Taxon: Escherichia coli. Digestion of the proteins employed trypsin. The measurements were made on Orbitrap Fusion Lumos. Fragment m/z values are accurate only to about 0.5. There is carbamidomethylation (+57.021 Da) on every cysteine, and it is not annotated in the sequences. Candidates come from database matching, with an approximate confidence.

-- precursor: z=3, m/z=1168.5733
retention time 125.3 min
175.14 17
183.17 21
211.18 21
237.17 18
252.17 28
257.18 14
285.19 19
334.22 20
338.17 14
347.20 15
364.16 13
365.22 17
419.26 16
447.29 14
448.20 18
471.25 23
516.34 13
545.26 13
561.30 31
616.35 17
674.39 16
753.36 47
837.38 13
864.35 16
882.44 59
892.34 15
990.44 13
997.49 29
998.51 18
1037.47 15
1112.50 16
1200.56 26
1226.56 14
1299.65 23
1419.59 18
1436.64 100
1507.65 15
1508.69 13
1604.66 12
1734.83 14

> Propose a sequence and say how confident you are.
LPVHNIYAEYVHFADLNAPLNDDEHAQLER (almost certain, 99%)

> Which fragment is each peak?
y12 at 1436.64, y7 at 882.44, y6 at 753.36, b5 at 561.30, y8 at 997.49, b10 at 1200.56, b11 at 1299.65, a2 at 183.17, b2 at 211.18, y8+i at 998.51, y12-NH3 or b12-NH3 at 1419.59, y1 at 175.14, y5 at 616.35, y7-H2O at 864.35, b7²⁺ or a4 at 419.26, y9 at 1112.50, b6 at 674.39, b9 at 1037.47, y13 at 1507.65, y15 at 1734.83, y10 at 1226.56, b6²⁺ at 338.17, b4 at 447.29, y13+i at 1508.69, b17-NH3²⁺ or b17-H2O²⁺ at 990.44, y4 at 545.26, b7 at 837.38, y14-NH3 at 1604.66

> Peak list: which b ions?
b2, b4, b5, b6, b7, b9, b10 and b11.

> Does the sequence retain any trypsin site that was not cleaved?
No, none.